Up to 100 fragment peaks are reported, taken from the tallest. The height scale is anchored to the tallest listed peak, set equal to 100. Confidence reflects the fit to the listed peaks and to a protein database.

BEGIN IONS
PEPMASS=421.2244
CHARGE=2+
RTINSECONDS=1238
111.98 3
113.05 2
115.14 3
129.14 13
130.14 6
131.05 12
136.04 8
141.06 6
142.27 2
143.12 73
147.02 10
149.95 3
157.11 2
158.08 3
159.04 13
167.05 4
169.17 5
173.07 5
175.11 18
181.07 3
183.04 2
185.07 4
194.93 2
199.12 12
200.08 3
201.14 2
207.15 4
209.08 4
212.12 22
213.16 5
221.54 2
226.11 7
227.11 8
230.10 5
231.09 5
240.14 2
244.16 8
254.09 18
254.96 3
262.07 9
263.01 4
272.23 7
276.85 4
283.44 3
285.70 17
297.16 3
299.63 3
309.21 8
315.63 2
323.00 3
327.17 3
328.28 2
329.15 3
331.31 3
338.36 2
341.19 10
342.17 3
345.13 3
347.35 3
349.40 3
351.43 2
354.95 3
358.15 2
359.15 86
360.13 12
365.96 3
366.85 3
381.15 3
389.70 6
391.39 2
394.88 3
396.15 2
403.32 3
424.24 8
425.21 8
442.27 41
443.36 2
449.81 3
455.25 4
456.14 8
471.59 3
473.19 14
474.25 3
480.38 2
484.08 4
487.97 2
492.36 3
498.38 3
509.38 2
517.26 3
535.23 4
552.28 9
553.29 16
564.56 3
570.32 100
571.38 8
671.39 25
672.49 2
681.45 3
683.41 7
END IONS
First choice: ASIPNPDK
How sure: 0.99
Close rivals: none found
Chemical formula: C36H60N10O13
Precursor error: +0.1 ppm
Share of listed intensity explained: 44%
Residues the ladder does not order: A1-S2
Fragment matches:
570.32: y5
359.15: y3
254.09: b3-H2O
285.70: y5++
473.19: y4
159.04: b2
129.14: y1-H2O
360.13: y3 13C
131.05: a2
341.19: y3-H2O or a4
147.02: y1
552.28: y5-H2O or a6
262.07: y2
571.38: y5 13C
456.14: y4-NH3
244.16: a3
683.41: y6
141.06: b2-H2O
474.25: y4 13C

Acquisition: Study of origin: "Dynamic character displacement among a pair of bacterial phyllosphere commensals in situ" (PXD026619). The study's record names Rhizobium sp. Leaf68 and Sphingomonas sp. Leaf257. The proteins were cleaved with trypsin. Instrument: Orbitrap Fusion (fragmentation by HCD). Fragment masses are of low resolution, good to about 0.5 m/z.